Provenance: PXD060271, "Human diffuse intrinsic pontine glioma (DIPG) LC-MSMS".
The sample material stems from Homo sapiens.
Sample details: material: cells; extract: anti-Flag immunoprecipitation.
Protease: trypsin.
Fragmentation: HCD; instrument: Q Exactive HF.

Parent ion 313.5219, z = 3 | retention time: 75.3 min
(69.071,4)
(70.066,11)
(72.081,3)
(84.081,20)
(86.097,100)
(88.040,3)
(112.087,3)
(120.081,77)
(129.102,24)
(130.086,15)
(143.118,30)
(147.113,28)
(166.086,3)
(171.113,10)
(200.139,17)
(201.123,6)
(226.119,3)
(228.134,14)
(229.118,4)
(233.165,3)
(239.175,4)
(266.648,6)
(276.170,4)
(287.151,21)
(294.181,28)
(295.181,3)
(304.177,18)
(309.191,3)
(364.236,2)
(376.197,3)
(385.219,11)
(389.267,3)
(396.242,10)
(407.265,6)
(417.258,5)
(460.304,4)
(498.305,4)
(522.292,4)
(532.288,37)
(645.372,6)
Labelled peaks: y1 147.113; y2 294.181; y3 407.265; y4 522.292; y6 2+ 396.242; b2 304.177; b3 417.258; b4 532.288; b4 2+ 266.648; b5 645.372; y1-H2O 129.102; y1-NH3 130.086; y2-H2O 276.170; b2-NH3 287.151; a3 389.267; int. LD-CO 201.123; int. LD 229.118; int. RLD 385.219; int. RLDI 498.305; imm(K-NH3) 84.081; imm(L/I) 86.097; imm(D) 88.040; imm(R-NH3) 112.087; imm(F) 120.081
Top candidate: FRLDIFK
Estimated probability: 99%
Also possible: none
Calculated monoisotopic mass: 937.5385 Da
Mass error: +5.7 ppm
Bonds covered: 6 of 6
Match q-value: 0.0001
Order not fixed by the main ion series: none